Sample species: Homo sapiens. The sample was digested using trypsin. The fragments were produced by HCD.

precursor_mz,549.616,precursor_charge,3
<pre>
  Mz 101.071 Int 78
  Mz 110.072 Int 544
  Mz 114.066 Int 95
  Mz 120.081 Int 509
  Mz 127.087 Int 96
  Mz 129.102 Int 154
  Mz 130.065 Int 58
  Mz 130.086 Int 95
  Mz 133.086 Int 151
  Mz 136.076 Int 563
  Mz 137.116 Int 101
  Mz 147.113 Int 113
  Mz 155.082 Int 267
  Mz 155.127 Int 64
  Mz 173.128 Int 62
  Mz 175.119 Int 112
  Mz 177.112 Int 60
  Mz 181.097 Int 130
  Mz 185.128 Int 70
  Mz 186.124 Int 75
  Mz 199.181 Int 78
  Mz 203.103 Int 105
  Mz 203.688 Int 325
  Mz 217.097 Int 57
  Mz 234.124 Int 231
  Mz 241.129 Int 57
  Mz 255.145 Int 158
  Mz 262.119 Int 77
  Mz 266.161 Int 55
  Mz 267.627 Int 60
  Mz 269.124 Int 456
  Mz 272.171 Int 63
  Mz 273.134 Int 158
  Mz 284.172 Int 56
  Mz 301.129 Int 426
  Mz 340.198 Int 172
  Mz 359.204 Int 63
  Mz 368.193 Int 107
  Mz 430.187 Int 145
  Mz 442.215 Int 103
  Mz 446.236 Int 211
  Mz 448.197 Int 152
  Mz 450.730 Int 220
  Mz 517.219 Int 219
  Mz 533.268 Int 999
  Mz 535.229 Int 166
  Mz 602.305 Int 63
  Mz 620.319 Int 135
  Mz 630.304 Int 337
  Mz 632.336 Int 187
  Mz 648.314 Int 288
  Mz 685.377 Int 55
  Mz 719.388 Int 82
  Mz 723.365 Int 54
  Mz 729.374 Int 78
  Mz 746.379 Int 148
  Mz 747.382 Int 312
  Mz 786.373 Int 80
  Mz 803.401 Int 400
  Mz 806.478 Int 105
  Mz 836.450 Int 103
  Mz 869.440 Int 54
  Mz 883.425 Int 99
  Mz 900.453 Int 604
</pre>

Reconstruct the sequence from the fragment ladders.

Given a precursor m/z of 549.616 and a charge of 3+, the neutral mass equals 1645.826 Da.

y-ion ladder, read starting at the C-terminus, from H2O plus a proton (19.018):
y1 175.119: +156.101 = R
y2 272.171: +97.052 = P
y3 359.204: +87.033 = S
y4 446.236: +87.032 = S
y5 533.268: +87.032 = S
y6 632.336: +99.068 = V
y7 746.379: +114.043 = N
y8 803.401: +57.022 = G
y9 900.453: +97.052 = P
Taking the last y ion from MH+ leaves 746.38 = residues not identified by this step

b ladder (N-terminus first), start = proton (1.007):
b2 301.129: +300.122 = perhaps H + Y, or N + W (order unknown)
b3 448.197: +147.068 = F
b4 535.229: +87.032 = S
b5 648.314: +113.085 = L/I
b6 747.382: +99.068 = V

Result: [300.122]FSLVPGNVSSSPR, incomplete where a mass is shown. Each L may be isoleucine.

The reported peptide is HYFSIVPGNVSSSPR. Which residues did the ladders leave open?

300.122 = HY (calculated 300.122)
Total: 1645.821 Da calculated, 1645.826 Da from the precursor.

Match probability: 99%
Explained peaks:
y1: 175.119
y2: 272.171
y3: 359.204
y4: 446.236
y5: 533.268
y6: 632.336
y7: 746.379
y8: 803.401
y9: 900.453
y9(2+): 450.730
b2: 301.129
b3: 448.197
b4: 535.229
b5: 648.314
b6: 747.382
y2-17: 255.145
y8-17: 786.373
y9-17: 883.425
y9-17(2+): 442.215
b3-18: 430.187
b4-18: 517.219
b5-18: 630.304
b6-18: 729.374
a2: 273.134
a5: 620.319
a6: 719.388
internal PG-28: 127.087
internal PG: 155.082
internal PGN: 269.124
internal VPGN: 368.193
immonium H: 110.072
immonium F: 120.081
immonium Y: 136.076